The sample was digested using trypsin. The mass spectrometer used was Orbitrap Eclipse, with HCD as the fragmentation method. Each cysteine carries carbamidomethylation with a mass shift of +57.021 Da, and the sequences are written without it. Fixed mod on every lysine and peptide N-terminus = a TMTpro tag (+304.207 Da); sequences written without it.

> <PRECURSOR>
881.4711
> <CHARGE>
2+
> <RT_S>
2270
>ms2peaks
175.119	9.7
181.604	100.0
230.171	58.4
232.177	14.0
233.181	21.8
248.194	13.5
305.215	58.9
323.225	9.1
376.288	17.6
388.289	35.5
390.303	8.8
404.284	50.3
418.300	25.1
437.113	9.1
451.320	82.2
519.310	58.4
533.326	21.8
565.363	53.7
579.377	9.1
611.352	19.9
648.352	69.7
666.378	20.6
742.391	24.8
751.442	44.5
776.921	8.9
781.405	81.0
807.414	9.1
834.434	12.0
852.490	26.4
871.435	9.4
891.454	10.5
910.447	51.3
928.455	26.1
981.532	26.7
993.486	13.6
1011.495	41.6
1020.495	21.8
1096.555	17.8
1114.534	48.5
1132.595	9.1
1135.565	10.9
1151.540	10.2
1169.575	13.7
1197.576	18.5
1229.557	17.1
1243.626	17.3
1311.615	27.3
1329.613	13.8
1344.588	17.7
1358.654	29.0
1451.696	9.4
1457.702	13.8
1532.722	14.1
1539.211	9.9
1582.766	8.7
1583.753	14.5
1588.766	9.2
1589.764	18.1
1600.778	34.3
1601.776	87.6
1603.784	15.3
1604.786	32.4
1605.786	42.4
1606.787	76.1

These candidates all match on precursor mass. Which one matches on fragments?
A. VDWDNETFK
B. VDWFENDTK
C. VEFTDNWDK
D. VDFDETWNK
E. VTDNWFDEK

D = VDFDETWNK.

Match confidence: confident
What each peak is: 451.320 [y(1)+ +K], 565.363 [y(2)+ +N], 751.442 [y(3)+ +W], 852.490 [y(4)+ +T], 981.532 [y(5)+ +E], 1096.555 [y(6)+ +D], 1243.626 [y(7)+ +F], 1358.654 [y(8)+ +D], 404.284 [b(1)+ +V], 519.310 [b(2)+ +D], 666.378 [b(3)+ +F], 781.405 [b(4)+ +D], 910.447 [b(5)+ +E], 1011.495 [b(6)+ +T], 1197.576 [b(7)+ +W], 1311.615 [b(8)+ +N], 993.486 [b(6)-H2O+], 376.288 [a(1)+], 1169.575 [a(7)+], 305.215 [intact tag]